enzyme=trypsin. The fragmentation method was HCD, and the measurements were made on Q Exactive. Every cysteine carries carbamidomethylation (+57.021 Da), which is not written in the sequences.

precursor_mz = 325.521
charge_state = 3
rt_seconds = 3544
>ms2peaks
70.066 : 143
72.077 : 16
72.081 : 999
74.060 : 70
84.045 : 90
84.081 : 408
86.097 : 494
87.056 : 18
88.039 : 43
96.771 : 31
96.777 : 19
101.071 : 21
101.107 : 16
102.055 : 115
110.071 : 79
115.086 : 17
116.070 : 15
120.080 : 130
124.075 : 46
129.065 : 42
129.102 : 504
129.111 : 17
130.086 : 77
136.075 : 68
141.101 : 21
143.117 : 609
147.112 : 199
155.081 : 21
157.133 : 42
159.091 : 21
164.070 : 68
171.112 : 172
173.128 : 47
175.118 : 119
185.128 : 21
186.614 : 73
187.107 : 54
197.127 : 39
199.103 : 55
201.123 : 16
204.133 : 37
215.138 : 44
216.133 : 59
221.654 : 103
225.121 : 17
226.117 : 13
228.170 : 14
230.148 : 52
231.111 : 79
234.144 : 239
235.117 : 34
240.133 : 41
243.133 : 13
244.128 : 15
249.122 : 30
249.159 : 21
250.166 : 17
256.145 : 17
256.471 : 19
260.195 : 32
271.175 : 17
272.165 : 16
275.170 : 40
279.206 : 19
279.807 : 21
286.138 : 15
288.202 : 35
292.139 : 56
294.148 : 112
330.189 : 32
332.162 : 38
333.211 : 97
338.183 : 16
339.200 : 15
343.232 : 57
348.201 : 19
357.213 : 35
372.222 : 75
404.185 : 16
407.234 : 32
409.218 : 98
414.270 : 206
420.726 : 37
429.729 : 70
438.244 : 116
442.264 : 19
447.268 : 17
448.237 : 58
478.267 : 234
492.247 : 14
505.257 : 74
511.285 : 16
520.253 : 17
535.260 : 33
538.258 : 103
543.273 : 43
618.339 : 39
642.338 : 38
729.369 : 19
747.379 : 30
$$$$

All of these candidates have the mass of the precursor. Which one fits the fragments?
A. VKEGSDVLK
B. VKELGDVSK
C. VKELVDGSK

VKELGDVSK (B).

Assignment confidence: very high
Marked peaks:
147.112 y1
74.060 y1++
234.144 y2
333.211 y3
448.237 y4
505.257 y5
618.339 y6
747.379 y7
438.244 y8++
228.170 b2
357.213 b3
642.338 b6
129.102 y1-H2O
130.086 y1-NH3
216.133 y2-H2O
244.128 y5-H2O++
729.369 y7-H2O
429.729 y8-NH3++
339.200 b3-H2O
286.138 int LGD
72.081 immonium V
84.045 immonium E-H2O
84.081 immonium K-NH3
86.097 immonium L/I
88.039 immonium D
101.107 immonium K
102.055 immonium E